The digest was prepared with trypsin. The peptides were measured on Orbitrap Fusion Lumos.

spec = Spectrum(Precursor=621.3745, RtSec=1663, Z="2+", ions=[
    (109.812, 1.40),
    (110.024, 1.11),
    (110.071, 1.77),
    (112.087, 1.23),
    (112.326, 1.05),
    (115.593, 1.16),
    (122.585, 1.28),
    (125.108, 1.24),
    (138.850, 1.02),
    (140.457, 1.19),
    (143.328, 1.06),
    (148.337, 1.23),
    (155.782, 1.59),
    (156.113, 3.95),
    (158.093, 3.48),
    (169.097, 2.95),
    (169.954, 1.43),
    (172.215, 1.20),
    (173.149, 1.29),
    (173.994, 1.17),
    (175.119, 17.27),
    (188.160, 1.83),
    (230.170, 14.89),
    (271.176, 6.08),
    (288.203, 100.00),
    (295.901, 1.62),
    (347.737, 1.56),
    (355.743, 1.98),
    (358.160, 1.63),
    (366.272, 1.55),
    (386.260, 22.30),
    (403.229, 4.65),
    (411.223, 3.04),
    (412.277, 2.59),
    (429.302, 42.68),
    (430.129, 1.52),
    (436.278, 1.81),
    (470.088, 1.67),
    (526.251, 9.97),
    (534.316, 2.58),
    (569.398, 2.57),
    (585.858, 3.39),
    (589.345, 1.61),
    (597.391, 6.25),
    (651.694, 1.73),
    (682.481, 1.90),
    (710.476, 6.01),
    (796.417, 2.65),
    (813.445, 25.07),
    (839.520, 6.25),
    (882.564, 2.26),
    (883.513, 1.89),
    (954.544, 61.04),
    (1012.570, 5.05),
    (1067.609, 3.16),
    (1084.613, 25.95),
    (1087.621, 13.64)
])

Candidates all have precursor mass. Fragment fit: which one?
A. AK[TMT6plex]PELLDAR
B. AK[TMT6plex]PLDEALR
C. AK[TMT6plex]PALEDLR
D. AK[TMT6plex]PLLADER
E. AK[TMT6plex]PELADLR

C, that is, AK[TMT6plex]PALEDLR.

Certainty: 99%
Fragment matches:
m/z 112.09: immonium R-17
m/z 158.09: y1-17
m/z 169.10: int. PA
m/z 175.12: y1
m/z 230.17: whole tag
m/z 271.18: y2-17
m/z 288.20: y2
m/z 355.74: b5^2
m/z 358.16: int. LED
m/z 403.23: y3
m/z 411.22: int. PALE
m/z 412.28: b2-17
m/z 429.30: b2
m/z 526.25: int. PALED
m/z 534.32: b8^2
m/z 569.40: a4
m/z 585.86: y8^2
m/z 597.39: b4
m/z 682.48: a5
m/z 710.48: b5
m/z 796.42: y7-17
m/z 813.45: y7
m/z 839.52: b6
m/z 954.54: b7